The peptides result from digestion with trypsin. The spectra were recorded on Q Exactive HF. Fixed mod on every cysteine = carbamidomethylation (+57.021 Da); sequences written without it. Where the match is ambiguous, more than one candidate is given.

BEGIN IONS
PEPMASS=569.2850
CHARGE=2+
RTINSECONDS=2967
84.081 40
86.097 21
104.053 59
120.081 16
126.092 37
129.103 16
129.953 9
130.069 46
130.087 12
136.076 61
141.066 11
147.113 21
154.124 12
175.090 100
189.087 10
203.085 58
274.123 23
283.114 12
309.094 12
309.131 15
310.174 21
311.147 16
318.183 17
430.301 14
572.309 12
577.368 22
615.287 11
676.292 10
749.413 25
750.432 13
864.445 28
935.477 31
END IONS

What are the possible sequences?
MAADGDFK[+42.0106]IK (confident)

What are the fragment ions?
m/z 84.081: imm. K-NH3
m/z 86.097: imm. L/I
m/z 104.053: imm. M
m/z 120.081: imm. F
m/z 126.092: imm. K(ac)-NH3
m/z 129.103: y1-H2O
m/z 130.087: y1-NH3
m/z 147.113: y1
m/z 175.090: a2
m/z 203.085: b2
m/z 274.123: b3
m/z 318.183: internal-FK[+42.0106]
m/z 430.301: y3
m/z 577.368: y4
m/z 749.413: y6
m/z 864.445: y7
m/z 935.477: y8

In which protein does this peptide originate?
Galectin-1 (Lgals1, P16045), residues 121 to 130.

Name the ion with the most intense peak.
Assignment for m/z 175.090: a2, i.e. the first 2 residues (MA), charge 1+, minus CO.

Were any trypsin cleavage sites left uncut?
Missed sites: 0.